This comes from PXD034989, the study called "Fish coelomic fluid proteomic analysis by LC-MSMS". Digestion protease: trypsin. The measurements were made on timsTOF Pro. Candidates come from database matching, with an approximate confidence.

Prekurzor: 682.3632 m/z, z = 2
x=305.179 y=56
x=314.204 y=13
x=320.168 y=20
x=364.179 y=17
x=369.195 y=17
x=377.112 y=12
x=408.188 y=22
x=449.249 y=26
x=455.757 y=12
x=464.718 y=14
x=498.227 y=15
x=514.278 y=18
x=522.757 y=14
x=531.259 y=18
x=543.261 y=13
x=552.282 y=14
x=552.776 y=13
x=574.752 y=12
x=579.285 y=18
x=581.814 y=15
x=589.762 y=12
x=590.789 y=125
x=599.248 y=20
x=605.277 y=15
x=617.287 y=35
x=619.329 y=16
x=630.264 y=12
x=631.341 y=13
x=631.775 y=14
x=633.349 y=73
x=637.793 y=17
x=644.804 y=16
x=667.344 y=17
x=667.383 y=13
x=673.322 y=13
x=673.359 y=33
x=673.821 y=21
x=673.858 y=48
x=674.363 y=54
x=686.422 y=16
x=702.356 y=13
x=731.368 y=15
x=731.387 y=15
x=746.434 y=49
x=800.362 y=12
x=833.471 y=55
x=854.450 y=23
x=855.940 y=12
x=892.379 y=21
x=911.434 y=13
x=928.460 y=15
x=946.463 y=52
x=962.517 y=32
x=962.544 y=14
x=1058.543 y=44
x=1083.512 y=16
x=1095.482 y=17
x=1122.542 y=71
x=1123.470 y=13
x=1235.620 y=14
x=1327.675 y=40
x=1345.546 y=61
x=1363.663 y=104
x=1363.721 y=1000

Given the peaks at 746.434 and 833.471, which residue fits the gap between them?
Subtraction gives 87.037, which matches the residue mass of serine (S) (87.032).

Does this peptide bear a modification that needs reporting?
Modified: yes (carbamidomethylation on C3).

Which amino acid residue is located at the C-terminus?
Lysine, i.e. K.

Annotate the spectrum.
305.179 -> y3, 377.112 -> C(+57.02)ES internal, 531.259 -> b4, 552.776 -> y11-H2O^2+, 633.349 -> y7, 673.359 -> precursor-H2O^2+, 673.858 -> precursor-NH3^2+, 674.363 -> precursor-NH3^2+ isotope, 731.368 -> b6, 746.434 -> y8, 833.471 -> y9, 928.460 -> b9-H2O, 946.463 -> b9, 962.517 -> y10, 1122.542 -> y11, 1235.620 -> y12, 1363.721 -> precursor

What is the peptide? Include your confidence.
KLC(+57.02)ESLGGTIASK (almost certain, 99%)

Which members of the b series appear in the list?
b4, b6 and b9.

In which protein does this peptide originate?
CD44 antigen (LOC106561308, A0A1S3KPF0, Salmo salar), residues 53 to 65; the same sequence is also encoded elsewhere (other genes: 1).